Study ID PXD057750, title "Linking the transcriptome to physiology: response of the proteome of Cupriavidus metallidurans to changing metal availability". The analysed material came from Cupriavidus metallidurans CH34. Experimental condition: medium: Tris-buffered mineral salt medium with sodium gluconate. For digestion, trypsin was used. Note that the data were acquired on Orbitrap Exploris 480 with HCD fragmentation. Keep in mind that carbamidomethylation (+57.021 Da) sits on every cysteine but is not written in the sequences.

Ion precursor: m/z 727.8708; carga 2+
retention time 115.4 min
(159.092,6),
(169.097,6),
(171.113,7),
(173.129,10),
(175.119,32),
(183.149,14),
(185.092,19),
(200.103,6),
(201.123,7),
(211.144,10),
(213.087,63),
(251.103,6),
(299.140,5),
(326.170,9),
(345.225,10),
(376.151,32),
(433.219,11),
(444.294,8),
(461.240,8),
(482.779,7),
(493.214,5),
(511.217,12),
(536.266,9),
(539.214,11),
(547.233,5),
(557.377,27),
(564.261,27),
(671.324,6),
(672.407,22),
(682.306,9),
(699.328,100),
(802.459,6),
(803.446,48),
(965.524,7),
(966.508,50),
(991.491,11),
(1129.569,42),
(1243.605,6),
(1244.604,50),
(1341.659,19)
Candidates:
* IPDYYMN(+0.98)LVAVR [99%]
Mods: deamidation on N7; Mass error: -0.3 ppm; Explained intensity: 64%; Bonds covered: 10 of 11; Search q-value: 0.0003; Taxon: Cupriavidus metallidurans; Observed mass: 1453.727 Da; Residues the ladder does not order: A10-V11
Fragment annotation:
175.119 y1 +R
345.225 y3 +AV
444.294 y4 +V
557.377 y5 +L
672.407 y6 +N(+0.98)
803.446 y7 +M
966.508 y8 +Y
1129.569 y9 +Y
1244.604 y10 +D
1341.659 y11 +P
671.324 y11 2+
211.144 b2 +IP
326.170 b3 +D
183.149 a2
171.113 VA internal
185.092 PD-CO internal
213.087 PD internal
376.151 PDY internal
539.214 PDYY internal